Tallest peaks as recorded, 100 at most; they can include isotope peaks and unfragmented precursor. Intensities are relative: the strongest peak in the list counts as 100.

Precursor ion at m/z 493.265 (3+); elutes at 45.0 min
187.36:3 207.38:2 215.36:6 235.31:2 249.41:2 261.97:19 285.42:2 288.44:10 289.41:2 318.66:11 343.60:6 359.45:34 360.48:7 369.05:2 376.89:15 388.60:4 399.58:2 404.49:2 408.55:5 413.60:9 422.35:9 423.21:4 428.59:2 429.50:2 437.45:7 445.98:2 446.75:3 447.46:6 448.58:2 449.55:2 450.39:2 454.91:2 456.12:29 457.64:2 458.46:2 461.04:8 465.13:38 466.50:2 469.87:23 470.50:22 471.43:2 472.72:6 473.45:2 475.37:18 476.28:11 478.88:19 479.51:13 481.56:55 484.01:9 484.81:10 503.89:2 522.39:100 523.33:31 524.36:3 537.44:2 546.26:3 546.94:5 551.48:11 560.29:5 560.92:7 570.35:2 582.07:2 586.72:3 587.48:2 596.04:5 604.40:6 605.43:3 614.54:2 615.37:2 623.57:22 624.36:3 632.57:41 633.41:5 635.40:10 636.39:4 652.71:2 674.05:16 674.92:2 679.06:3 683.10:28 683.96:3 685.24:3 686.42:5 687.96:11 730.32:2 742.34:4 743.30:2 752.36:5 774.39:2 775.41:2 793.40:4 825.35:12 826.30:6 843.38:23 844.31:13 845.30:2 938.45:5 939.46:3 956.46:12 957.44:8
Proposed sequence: ITFHAN[Deamidated]GTIYALR, probability 0.98
Elemental formula: C68H104N18O19; Theoretical neutral mass: 1476.7725 Da; Bond coverage: 9 of 12; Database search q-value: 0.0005; Species: Chlamydomonas reinhardtii
Peak annotations: {"522.39": "y4", "632.57": "y11^2", "359.45": "y3", "523.33": "y4 13C", "683.10": "y12^2", "469.87": "b9-18^2", "843.38": "b8", "623.57": "y11-18^2", "261.97": "y4^2", "478.88": "b9^2", "674.05": "y12-18^2", "844.31": "b8 13C", "825.35": "b8-18", "956.46": "b9", "551.48": "b10-18^2", "635.40": "y5", "288.44": "y2", "422.35": "b8^2", "957.44": "b9 13C", "360.48": "y3 13C", "826.30": "b8-18 13C", "742.34": "b7", "636.39": "y5 13C", "793.40": "y7", "685.24": "b6", "570.35": "b5", "743.30": "b7 13C"}

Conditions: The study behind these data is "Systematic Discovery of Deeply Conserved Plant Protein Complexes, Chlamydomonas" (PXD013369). Organism(s): Chlamydomonas reinhardtii. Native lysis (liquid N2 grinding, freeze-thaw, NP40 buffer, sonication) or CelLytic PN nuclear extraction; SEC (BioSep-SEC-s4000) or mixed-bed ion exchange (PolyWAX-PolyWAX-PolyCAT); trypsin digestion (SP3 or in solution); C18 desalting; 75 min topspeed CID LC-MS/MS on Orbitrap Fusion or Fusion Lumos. The proteins had been digested by trypsin. Ion dissociation was performed by CID. Fragment masses are of low resolution, good to about 0.5 m/z.